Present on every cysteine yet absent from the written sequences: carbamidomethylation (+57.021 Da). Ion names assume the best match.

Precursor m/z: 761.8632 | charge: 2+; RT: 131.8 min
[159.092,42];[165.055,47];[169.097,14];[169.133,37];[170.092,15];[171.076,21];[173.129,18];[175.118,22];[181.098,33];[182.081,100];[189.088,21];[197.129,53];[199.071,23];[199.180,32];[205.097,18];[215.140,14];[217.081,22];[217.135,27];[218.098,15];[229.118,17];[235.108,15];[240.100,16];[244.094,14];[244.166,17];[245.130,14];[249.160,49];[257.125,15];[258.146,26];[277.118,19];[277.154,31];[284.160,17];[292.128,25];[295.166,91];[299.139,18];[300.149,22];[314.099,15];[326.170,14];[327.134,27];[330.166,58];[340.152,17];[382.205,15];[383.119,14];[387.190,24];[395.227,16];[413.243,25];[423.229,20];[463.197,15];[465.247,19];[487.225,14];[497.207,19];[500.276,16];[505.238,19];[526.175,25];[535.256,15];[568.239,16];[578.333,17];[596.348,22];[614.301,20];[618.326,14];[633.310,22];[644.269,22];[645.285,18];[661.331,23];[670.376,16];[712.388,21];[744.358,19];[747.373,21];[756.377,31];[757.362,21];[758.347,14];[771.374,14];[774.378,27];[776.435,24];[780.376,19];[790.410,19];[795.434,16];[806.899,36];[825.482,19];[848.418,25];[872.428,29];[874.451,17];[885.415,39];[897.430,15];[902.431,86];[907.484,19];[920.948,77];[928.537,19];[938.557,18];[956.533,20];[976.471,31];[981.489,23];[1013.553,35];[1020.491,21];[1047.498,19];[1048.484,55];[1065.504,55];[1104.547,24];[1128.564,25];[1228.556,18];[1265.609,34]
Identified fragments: y1+ = 182.08, y2+ = 295.17, y7+ = 976.47, b2+ = 205.10, b8+ = 774.38, b9+ = 902.43, b10+ = 1065.50, b11+ = 1228.56, y2-H2O+ = 277.15, b7-NH3+ = 644.27, b8-H2O+ = 756.38, b8-NH3+ = 757.36, b9-NH3+ = 885.42, b10-H2O+ = 1047.50, b10-NH3+ = 1048.48
First choice: FGIGDGNLQYYLY
Confidence: 0.99
Other possibilities: none
Modifications: none
Matched intensity: 25%
Peptide ends: one end was not made by the enzyme

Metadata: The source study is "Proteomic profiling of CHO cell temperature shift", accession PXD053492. Derived from Cricetulus griseus. Recorded for this sample: strain: CHO-K1 (monoclonal antibody producing); material: cells; medium: SFM-II; treatment: 37 °C (no shift). The sample was digested using trypsin. Setup: Orbitrap Eclipse, HCD.